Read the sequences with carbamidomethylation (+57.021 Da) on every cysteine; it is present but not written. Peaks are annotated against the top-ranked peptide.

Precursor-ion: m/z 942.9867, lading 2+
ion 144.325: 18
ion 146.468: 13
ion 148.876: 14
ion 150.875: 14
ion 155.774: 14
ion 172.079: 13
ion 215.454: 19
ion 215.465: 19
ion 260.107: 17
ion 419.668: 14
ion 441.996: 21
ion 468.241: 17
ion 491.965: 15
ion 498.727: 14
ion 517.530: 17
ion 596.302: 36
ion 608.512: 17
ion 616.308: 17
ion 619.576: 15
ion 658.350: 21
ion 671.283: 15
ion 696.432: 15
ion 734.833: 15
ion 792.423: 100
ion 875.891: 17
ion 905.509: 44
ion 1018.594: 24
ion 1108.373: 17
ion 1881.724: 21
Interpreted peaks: y8 at 792.423 | y9 at 905.509 | y6 at 596.302 | y10 at 1018.594 | y4 at 468.241
Match: LAMQEFM[+15.9949]ILPVGASSFK
Assignment confidence: possible, 45%
Alternatives: LAM[+15.9949]QEFMILPVGASSFK - possible, 45%
Localization is not certain.
Organism: Sparus aurata
Measured neutral mass: 1883.959 Da

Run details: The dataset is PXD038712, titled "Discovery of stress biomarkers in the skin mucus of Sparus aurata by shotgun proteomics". Derived from Sparus aurata. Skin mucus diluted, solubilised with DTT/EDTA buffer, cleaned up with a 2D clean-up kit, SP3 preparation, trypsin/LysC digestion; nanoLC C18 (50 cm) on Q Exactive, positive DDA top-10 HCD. Recorded for this sample: material: skin mucus; treatment: hypoxia. Proteolysis: trypsin. Instrument for these spectra: Q Exactive.